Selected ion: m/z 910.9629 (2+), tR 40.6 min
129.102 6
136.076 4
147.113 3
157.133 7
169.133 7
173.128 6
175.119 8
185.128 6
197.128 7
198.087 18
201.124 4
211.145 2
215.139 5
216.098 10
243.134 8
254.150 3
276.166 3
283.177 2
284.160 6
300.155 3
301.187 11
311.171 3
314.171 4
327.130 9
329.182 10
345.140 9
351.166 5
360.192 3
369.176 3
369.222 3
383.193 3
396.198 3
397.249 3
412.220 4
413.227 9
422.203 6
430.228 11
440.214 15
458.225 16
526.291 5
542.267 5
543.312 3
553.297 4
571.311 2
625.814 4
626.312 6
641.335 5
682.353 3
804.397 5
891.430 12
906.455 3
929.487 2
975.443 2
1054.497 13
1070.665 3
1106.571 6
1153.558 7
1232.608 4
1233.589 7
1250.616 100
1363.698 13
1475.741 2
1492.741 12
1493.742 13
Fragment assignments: 175.119 = y1 +R, 276.166 = y2 +T, 413.227 = y3 +H, 542.267 = y4 +E, 641.335 = y5 +V, 804.397 = y6 +Y, 891.430 = y7 +S, 1054.497 = y8 +Y, 1153.558 = y9 +V, 1250.616 = y10 +P, 625.814 = y10++, 1363.698 = y11 +L, 682.353 = y11++, 1492.741 = y12 +E, 216.098 = b3 +GSA, 329.182 = b4 +I, 458.225 = b5 +E, 571.311 = b6 +L, 396.198 = y3-NH3, 1232.608 = y10-H2O, 1233.589 = y10-NH3, 198.087 = b3-H2O, 311.171 = b4-H2O, 440.214 = b5-H2O, 553.297 = b6-H2O, 301.187 = a4, 430.228 = a5, 543.312 = a6, 157.133 = internal-AI-CO, 169.133 = internal-PV-CO, 185.128 = internal-AI, 197.128 = internal-PV, 211.145 = internal-LP, 215.139 = internal-IE-CO, 243.134 = internal-IE, 314.171 = internal-AIE, 360.192 = internal-PVY, 136.076 = immonium Y, 1493.742 = y12 isotope
Peptide call: GSAIELPVYSYVEHTR
Assignment confidence: very high, 99%
Modified residues: none | Molecular formula: C82H125N21O26 | Monoisotopic mass: 1819.9105 Da | Bond coverage: 13 of 15

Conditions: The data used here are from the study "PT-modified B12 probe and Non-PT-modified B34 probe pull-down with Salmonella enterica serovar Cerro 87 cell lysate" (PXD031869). The analysed material came from Salmonella enterica subsp. enterica serovar Cerro. Experimental condition: strain: Cerro 87; material: cell lysate pull-down; medium: LB; treatment: PT-modified DNA probe B12 pull-down. Enzymatic digestion was performed using trypsin. The instrument used was Q Exactive.